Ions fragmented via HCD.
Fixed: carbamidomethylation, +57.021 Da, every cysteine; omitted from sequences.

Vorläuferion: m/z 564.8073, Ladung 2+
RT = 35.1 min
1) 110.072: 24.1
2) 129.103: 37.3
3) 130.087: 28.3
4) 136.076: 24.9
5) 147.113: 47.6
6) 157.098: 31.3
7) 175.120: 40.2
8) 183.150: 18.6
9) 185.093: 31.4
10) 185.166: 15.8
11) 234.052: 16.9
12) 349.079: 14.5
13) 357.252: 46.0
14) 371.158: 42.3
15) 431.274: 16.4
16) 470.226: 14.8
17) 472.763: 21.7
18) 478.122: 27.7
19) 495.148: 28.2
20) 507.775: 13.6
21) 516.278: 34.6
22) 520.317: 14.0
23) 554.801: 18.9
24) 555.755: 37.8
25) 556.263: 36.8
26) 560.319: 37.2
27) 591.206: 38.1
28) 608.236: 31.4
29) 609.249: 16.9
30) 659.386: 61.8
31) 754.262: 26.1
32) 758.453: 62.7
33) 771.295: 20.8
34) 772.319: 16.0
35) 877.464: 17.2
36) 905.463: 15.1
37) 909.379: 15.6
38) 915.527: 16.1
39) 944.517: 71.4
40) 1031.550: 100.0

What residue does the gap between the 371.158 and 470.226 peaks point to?
Spacing 99.068 -> valine (V), residue mass 99.068.

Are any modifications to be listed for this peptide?
Nope.

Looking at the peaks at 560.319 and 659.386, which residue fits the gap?
The separation is 99.067, consistent with valine (V) at residue mass 99.068.

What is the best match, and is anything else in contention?
PSGEVVEQKR
Confidence: high, 99%
Also possible: none

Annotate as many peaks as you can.
a2 (157.098); y1 (175.120); b2 (185.093); b4 (371.158); y3 (431.274); b5 (470.226); y8++ (472.763); y9++ (516.278); y4 (560.319); y5 (659.386); y6 (758.453); y8 (944.517); y9 (1031.550)

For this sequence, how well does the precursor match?
With a calculated m/z of 564.8040, the error comes to +5.8 ppm.

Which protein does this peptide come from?
rRNA methyltransferase 3, mitochondrial (MRM3, Q9HC36), residues 43 to 52.

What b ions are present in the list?
b2, b4 and b5.